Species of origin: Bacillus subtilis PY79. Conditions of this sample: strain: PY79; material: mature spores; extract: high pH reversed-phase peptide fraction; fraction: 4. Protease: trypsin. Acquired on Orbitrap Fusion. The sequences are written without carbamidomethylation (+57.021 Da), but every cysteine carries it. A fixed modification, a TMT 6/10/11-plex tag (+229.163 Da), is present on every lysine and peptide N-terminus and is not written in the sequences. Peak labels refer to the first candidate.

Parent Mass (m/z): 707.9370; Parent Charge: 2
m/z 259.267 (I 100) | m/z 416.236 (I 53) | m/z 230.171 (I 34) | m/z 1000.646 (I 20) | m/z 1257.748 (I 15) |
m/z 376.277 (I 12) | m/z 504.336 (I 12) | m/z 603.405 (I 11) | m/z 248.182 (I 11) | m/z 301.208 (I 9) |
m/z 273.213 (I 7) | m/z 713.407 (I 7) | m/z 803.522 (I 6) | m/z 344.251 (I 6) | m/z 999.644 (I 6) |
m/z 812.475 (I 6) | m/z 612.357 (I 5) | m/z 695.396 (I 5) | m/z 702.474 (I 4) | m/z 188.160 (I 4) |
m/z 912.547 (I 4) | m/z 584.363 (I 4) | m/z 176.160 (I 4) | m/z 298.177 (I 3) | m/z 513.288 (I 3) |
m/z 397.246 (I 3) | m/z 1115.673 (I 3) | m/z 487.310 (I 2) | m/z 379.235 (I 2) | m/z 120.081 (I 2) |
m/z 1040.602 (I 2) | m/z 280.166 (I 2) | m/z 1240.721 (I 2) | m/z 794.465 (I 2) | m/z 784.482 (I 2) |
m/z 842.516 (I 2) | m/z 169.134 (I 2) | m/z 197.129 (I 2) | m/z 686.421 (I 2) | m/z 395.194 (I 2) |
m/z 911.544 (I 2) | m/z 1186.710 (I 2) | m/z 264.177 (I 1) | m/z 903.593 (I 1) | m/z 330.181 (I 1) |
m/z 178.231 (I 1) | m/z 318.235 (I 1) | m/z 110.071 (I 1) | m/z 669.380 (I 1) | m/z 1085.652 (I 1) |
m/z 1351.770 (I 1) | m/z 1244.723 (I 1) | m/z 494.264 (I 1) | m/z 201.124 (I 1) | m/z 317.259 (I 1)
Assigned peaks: intact tag = 230.171 | a1 = 273.213 | int PVT-H2O = 280.166 | int PVT = 298.177 | b1 = 301.208 | y1 = 376.277 | int PVTV = 397.246 | b2 = 416.236 | y2-NH3 = 487.310 | y2 = 504.336 | b3 = 513.288 | a4 = 584.363 | y3 = 603.405 | b4 = 612.357 | b5-H2O = 695.396 | y4 = 702.474 | b5 = 713.407 | a6 = 784.482 | b6-H2O = 794.465 | y5 = 803.522 | b6 = 812.475 | b7 = 911.544 | y7 = 999.644
Interpretation: ADPVTVVQK
Confidence in the match: 99%
Alternative assignments: none in contention
PTMs: only the fixed ones
Calculated mass: 1413.8597 Da
Share of listed intensity explained: 50%
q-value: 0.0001
Protein match: Thiamine-phosphate synthase (thiE, P39594)
Position in protein: 26-34
Order not fixed by the main ion series: none